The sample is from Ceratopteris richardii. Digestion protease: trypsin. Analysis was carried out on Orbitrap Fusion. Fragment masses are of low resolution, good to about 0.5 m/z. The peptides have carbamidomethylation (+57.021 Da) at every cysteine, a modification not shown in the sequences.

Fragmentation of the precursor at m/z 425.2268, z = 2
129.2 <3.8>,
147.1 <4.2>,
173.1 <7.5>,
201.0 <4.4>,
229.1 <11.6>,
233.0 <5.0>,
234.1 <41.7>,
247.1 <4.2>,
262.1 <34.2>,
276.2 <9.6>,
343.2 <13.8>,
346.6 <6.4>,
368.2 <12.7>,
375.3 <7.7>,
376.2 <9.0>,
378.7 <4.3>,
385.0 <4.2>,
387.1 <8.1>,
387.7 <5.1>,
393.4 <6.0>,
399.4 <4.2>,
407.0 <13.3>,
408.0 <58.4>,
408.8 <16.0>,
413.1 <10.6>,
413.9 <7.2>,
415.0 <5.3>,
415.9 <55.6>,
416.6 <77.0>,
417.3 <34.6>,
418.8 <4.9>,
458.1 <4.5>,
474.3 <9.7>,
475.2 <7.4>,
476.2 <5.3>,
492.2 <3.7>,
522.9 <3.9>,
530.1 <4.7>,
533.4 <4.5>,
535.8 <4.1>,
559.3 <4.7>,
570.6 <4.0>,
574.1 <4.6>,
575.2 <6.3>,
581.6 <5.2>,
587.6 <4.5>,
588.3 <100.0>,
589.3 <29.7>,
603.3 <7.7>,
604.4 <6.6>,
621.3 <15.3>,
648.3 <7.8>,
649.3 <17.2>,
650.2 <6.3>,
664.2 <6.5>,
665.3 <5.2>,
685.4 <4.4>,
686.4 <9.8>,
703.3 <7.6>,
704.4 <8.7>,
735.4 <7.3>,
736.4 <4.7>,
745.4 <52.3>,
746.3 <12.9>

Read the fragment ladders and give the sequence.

The precursor ion (m/z 425.2268, charge 2+) has a neutral mass of 848.439 Da.

y series read C-terminus first; origin at water plus a proton (19.018):
y1 147.1: +128.1 = K/Q
y2 276.2: +129.1 = E
y3 375.3: +99.1 = V
y4 474.3: +99.0 = V
y5 588.3: +114.0 = N
y6 735.4: +147.1 = F
How far from the last y ion to MH+? 114.0 = N

b series, reading in from the N-terminus, initial value a proton (1.007):
b2 262.1: +261.1 = a gap (could be C(+57.02) + T, or F + N, or M(+15.99) + N, in either order)
b3 376.2: +114.1 = N
b? 703.3: +327.1 = a gap, not read here
The whole peptide (MH+ - H2O) lies 128.1 above the last b ion, matching K/Q

matched_peptide = NFNVVEK; calculated_mass = 848.439 Da. The ladders do not distinguish K from Q.

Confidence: 99%
Ions assigned:
147.1 y1
234.1 a2
262.1 b2
276.2 y2
368.2 y6(2+)
375.3 y3
376.2 b3
416.6 p-H2O(2+)
474.3 y4
588.3 y5
589.3 y5 M+1
685.4 b6-H2O
686.4 b6-NH3
703.3 b6
735.4 y6